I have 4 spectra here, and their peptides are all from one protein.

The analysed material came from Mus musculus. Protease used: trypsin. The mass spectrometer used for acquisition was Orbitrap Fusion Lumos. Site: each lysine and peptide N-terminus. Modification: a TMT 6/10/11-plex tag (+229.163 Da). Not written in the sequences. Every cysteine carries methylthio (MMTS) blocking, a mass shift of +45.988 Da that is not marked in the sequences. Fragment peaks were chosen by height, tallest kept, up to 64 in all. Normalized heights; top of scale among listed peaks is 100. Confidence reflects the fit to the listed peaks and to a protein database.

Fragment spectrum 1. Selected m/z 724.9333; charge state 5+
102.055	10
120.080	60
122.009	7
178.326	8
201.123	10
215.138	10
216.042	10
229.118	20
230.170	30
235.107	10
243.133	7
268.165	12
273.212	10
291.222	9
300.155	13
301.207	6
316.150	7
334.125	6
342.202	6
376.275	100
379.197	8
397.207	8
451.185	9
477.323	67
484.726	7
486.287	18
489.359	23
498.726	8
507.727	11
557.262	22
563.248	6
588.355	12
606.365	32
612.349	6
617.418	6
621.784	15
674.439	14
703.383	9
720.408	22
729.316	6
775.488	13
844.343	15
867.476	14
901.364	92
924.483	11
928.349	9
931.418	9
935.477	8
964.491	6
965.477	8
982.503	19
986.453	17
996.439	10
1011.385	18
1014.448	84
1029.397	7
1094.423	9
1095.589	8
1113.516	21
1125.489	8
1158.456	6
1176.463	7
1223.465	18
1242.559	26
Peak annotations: 376.275 [y(1)], 477.323 [y(2)], 606.365 [y(3)], 720.408 [y(4)], 867.476 [y(5)], 982.503 [y(6)], 1095.589 [y(7)], 301.207 [b(1)], 486.287 [b(3)], 729.316 [b(4)], 844.343 [b(5)], 901.364 [b(6)], 1014.448 [b(7)], 1113.516 [b(8)], 1242.559 [b(9)], 588.355 [y(3)-H2O], 703.383 [y(4)-NH3], 964.491 [y(6)-H2O], 965.477 [y(6)-NH3], 996.439 [b(7)-H2O], 273.212 [a(1)], 986.453 [a(7)], 201.123 [int. SL], 215.138 [int. TI], 229.118 [int. VE], 243.133 [int. EL], 316.150 [int. SLD], 334.125 [int. ICA], 342.202 [int. LVE], 102.055 [immonium E], 120.080 [immonium F], 216.042 [immonium Y(ph)], 230.170 [cleaved tag]
Call: AGQY[Phospho]DGLVELATICALCNDSSLDFNETK [firm]

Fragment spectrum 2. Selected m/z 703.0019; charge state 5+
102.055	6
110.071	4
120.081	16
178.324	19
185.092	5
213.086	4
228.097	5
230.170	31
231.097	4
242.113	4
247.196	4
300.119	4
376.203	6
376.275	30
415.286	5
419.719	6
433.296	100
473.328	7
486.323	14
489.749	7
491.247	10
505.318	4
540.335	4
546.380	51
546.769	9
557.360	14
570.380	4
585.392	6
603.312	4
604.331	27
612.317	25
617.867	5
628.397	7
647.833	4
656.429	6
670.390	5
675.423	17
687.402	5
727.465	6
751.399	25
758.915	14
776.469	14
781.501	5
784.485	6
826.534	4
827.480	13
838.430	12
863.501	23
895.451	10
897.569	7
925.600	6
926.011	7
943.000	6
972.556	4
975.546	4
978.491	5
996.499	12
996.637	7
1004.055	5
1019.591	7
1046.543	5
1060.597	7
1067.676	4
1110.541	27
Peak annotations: 376.275 [y(1)], 433.296 [y(2)], 546.380 [y(3)], 675.423 [y(4)], 776.469 [y(5)], 863.501 [y(6)], 1019.591 [y(8)], 491.247 [b(2)], 604.331 [b(3)], 751.399 [b(4)], 838.430 [b(5)], 895.451 [b(6)], 996.499 [b(7)], 1110.541 [b(8)], 926.011 [b(14) 2+], 975.546 [b(15) 2+], 1004.055 [b(16) 2+], 1060.597 [b(17) 2+], 415.286 [y(2)-H2O], 540.335 [b(3)-CH4SO], 687.402 [b(4)-CH4SO], 978.491 [b(7)-H2O], 1046.543 [b(8)-CH4SO], 213.086 [int. TE-H2O], 231.097 [int. TE], 486.323 [int. AGK], 557.360 [int. AAGK], 585.392 [int. GKAV], 102.055 [immonium E], 120.081 [immonium F], 230.170 [cleaved tag]
Call: NM[Oxidation]LFSGTNIAAGKAVGIVATTGVSTEIGK [firm]

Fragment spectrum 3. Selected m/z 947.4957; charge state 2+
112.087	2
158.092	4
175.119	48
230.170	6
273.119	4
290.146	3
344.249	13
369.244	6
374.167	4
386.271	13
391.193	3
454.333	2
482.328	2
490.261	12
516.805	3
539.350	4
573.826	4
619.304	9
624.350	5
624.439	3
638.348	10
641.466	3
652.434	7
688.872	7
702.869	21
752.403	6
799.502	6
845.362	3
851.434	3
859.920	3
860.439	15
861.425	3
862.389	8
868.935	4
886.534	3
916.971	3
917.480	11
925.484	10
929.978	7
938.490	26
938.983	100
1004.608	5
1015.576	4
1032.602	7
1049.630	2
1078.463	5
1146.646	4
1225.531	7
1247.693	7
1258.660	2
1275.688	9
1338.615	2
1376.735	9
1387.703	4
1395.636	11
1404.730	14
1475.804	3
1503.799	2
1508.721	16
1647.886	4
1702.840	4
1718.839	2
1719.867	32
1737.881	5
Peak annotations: 175.119 [y(1)], 290.146 [y(2)], 391.193 [y(3)], 490.261 [y(4)], 619.304 [y(5)], 862.389 [y(7)], 1078.463 [y(9)], 1225.531 [y(10)], 1338.615 [y(11)], 1395.636 [y(12)], 1508.721 [y(13)], 386.271 [b(1)], 1032.602 [b(7)], 516.805 [b(7) 2+], 1146.646 [b(8)], 573.826 [b(8) 2+], 1275.688 [b(9)], 638.348 [b(9) 2+], 1404.730 [b(10)], 702.869 [b(10) 2+], 1503.799 [b(11)], 752.403 [b(11) 2+], 1719.867 [b(13)], 860.439 [b(13) 2+], 158.092 [y(1)-NH3], 273.119 [y(2)-NH3], 374.167 [y(3)-NH3], 845.362 [y(7)-NH3], 482.328 [b(2)-NH3], 539.350 [b(3)-NH3], 652.434 [b(4)-NH3], 799.502 [b(5)-NH3], 886.534 [b(6)-NH3], 1015.576 [b(7)-NH3], 1258.660 [b(9)-NH3], 1387.703 [b(10)-NH3], 1702.840 [b(13)-NH3], 851.434 [b(13)-H2O 2+], 1004.608 [a(7)], 1247.693 [a(9)], 1376.735 [a(10)], 1475.804 [a(11)], 938.490 [p-H2O 2+], 938.983 [p-NH3 2+], 112.087 [immonium R-NH3], 230.170 [cleaved tag]
Call: RIGIFSENEEVTDR [firm]

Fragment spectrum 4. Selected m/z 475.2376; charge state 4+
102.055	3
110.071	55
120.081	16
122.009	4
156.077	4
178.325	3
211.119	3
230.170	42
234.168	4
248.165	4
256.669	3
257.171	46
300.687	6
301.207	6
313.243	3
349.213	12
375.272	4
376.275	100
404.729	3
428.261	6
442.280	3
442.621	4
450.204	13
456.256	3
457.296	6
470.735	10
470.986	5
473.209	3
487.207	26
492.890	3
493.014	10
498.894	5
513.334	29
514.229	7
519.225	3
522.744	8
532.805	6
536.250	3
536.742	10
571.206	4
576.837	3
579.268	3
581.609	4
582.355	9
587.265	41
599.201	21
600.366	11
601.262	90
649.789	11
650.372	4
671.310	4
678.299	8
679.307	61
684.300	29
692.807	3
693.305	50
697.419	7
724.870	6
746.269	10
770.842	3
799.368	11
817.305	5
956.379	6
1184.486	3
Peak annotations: 376.275 [y(1)], 513.334 [y(2)], 257.171 [y(2) 2+], 600.366 [y(3)], 300.687 [y(3) 2+], 697.419 [y(4)], 349.213 [y(4) 2+], 576.837 [y(8) 2+], 650.372 [y(9) 2+], 724.870 [y(10) 2+], 799.368 [y(11) 2+], 301.207 [b(1)], 450.204 [b(2)], 599.201 [b(3)], 746.269 [b(4)], 817.305 [b(5)], 487.207 [b(6) 2+], 536.742 [b(7) 2+], 601.262 [b(8) 2+], 649.789 [b(9) 2+], 693.305 [b(10) 2+], 582.355 [y(3)-H2O], 404.729 [y(5)-H2O 2+], 532.805 [y(7)-NH3 2+], 956.379 [b(6)-NH3], 1184.486 [b(8)-NH3], 684.300 [b(10)-H2O 2+], 571.206 [a(3)], 470.735 [p-H2O 4+], 470.986 [p-NH3 4+], 456.256 [int. ARVE], 102.055 [immonium E], 110.071 [immonium H], 120.081 [immonium F], 230.170 [cleaved tag]
Call: ACCFARVEPSHK [firm]

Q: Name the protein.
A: Sarcoplasmic/endoplasmic reticulum calcium ATPase 1 (Atp2a1, Q8R429).

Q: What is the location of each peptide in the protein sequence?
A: NMLFSGTNIAAGKAVGIVATTGVSTEIGK (206-234), AGQYDGLVELATICALCNDSSLDFNETK (404-431), RIGIFSENEEVTDR (638-651), ACCFARVEPSHK (673-684).

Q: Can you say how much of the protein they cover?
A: 83 out of 994 residues (8%).